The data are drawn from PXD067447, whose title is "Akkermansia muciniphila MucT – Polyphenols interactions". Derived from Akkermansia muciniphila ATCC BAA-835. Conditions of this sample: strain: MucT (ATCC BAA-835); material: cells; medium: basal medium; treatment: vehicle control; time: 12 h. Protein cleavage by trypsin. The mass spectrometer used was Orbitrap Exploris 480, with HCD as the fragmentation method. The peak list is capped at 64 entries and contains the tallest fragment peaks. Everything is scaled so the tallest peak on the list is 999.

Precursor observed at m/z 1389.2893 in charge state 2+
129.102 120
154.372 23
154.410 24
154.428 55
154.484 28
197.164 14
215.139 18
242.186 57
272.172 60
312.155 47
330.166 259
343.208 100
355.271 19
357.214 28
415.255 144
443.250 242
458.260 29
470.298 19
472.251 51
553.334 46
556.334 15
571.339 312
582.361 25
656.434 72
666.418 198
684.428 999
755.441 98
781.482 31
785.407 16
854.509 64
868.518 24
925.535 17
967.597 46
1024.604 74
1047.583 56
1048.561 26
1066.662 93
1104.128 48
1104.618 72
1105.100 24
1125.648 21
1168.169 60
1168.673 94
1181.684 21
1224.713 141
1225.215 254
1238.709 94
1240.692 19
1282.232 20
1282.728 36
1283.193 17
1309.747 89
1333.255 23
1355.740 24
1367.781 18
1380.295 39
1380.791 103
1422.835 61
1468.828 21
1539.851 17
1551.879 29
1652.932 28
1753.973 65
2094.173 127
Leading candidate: ITDLKLPSGVTTELAGDVIVAIVEAPR [almost certain, 99%]
Chemical formula: C124H213N31O40; Error: +2.0 ppm; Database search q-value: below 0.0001; From protein: Large ribosomal subunit protein bL25 (rplY, B2UL21); Organism: Akkermansia muciniphila
Peak annotations:
m/z 215.139: b2
m/z 242.186: LK internal
m/z 272.172: y2
m/z 312.155: b3-H2O
m/z 330.166: b3
m/z 343.208: y3
m/z 355.271: LKL internal
m/z 357.214: DLK internal
m/z 415.255: a4
m/z 443.250: b4
m/z 458.260: TDLK internal
m/z 470.298: DLKL internal
m/z 472.251: y4
m/z 553.334: b5-H2O
m/z 571.339: b5
m/z 656.434: a6
m/z 666.418: b6-H2O
m/z 684.428: b6
m/z 755.441: y7
m/z 781.482: b7
m/z 854.509: y8
m/z 868.518: b8
m/z 925.535: b9
m/z 967.597: y9
m/z 1024.604: b10
m/z 1047.583: b21(2+)
m/z 1066.662: y10
m/z 1104.128: b22(2+)
m/z 1125.648: b11
m/z 1168.169: y23(2+)
m/z 1168.673: y23(2+) M+1
m/z 1181.684: y11
m/z 1224.713: y24(2+)
m/z 1225.215: y24(2+) M+1
m/z 1238.709: y12
m/z 1282.232: y25(2+)
m/z 1282.728: y25(2+) M+1
m/z 1309.747: y13
m/z 1355.740: b13
m/z 1380.295: precursor-H2O(2+)
m/z 1380.791: precursor-H2O(2+) M+1
m/z 1422.835: y14
m/z 1468.828: b14
m/z 1539.851: b15
m/z 1551.879: y15
m/z 1652.932: y16
m/z 1753.973: y17
m/z 2094.173: b21